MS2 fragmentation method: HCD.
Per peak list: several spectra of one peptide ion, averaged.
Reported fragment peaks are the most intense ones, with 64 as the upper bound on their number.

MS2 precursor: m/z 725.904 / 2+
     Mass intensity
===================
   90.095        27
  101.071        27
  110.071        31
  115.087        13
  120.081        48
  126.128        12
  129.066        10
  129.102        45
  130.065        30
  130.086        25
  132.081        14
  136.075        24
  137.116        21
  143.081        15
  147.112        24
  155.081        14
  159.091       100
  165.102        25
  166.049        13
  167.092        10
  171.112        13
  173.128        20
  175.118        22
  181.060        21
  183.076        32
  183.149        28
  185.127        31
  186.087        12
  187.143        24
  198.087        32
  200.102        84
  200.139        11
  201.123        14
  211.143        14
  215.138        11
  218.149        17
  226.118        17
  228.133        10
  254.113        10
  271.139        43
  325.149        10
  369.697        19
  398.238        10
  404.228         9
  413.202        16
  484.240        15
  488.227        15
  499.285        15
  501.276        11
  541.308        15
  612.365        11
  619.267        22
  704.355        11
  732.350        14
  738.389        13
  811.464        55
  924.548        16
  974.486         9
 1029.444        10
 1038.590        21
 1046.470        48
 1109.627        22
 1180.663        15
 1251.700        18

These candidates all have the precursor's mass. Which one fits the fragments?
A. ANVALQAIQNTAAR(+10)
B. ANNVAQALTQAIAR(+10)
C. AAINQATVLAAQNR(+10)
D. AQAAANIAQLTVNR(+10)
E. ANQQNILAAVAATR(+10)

Answer: D
Counting the matched b and y ions gives 2 for A, 2 for B, 3 for C, 12 for D and 2 for E.

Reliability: high, 99%
Peak labels: Q immonium (101.07) | b(2)-17 (183.08) | y(1) (185.13) | b(2) (200.10) | b(3)-17 (254.11) | b(3) (271.14) | b(4)-17 (325.15) | y(3) (398.24) | y(4) (499.29) | y(5) (612.37) | y(7) (811.46) | y(8) (924.55) | y(9) (1038.59) | y(10) (1109.63) | y(11) (1180.66) | y(12) (1251.70)